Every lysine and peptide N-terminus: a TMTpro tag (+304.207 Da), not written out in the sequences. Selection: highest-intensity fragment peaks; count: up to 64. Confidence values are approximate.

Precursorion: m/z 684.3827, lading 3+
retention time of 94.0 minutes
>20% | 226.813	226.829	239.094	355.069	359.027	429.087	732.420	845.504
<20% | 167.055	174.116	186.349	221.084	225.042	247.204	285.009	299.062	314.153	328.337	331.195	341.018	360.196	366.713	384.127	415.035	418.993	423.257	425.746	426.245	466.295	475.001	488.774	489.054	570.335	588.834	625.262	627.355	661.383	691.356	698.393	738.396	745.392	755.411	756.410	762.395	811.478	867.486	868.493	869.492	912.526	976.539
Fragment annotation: 691.36 [y_7], 762.40 [y_8 +A], 661.38 [b_3 +VEQ], 732.42 [b_4 +A], 845.50 [b_5 +L], 976.54 [b_6 +M], 570.34 [y_6-CH4SO], 627.36 [y_7-CH4SO], 698.39 [y_8-CH4SO], 811.48 [y_9-CH4SO], 912.53 [y_10-CH4SO]
Sequence: VEQALMVTIAGIAAGM[Oxidation]R
Confidence: 90%
Other contenders: -
PTMs: oxidation on M16
Elemental formula: C82[13C]7H156N22[15N]2O26S2
Calculated mass: 2050.1240 Da
Precursor mass error: +1.1 ppm
Explained intensity: 21%
Cleavages seen: 6 of 16
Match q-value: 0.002
Observed mass: 2050.126 Da
Order taken from the database: V1-Q3, V7-I9, G11-R17

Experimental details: Protease for the digest: trypsin. Acquired on Orbitrap Fusion Lumos.